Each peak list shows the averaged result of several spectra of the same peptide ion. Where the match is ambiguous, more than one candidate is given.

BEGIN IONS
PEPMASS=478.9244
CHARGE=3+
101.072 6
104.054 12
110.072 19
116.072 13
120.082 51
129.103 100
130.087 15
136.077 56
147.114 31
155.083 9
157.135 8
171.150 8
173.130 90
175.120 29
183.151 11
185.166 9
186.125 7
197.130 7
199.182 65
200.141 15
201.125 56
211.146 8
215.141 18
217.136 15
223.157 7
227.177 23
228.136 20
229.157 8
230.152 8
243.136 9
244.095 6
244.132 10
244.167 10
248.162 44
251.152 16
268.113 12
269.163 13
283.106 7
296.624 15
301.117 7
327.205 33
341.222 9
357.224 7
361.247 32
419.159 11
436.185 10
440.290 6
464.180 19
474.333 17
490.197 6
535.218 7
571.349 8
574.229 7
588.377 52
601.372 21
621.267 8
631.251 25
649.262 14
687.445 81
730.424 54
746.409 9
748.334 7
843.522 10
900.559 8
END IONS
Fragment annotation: {"y2-NH3++": 116.072, "y1-H2O": 129.103, "y1-NH3": 130.087, "imm Y": 136.077, "y1": 147.114, "y4-NH3++": 229.157, "y2-H2O": 230.152, "int. N[Deamidated]GA": 244.095, "y2": 248.162, "int. GN[Deamidated]GA": 301.117, "int. VNI": 327.205, "int. NII": 341.222, "y3": 361.247, "a5": 436.185, "int. VNII": 440.290, "b5": 464.180, "y4": 474.333, "b6": 535.218, "y5-NH3": 571.349, "b7-H2O": 574.229, "y5": 588.377, "a8": 621.267, "b8-H2O": 631.251, "b8": 649.262, "y6": 687.445, "b9": 748.334, "y9": 900.559}
Matches:
* YGN[Deamidated]GAAGGVVNIITK: 99%
Monoisotopic mass: 1433.7514 Da
Share of listed intensity explained: 47%
Cleavages seen: 9 of 14
From protein: Ferrienterobactin receptor (fepA, P05825)
Protein positions: 155-169
Species: Escherichia coli
Residues the ladder does not order: Y1-A5

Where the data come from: This one is from Escherichia coli. For these spectra the fragmentation method was HCD.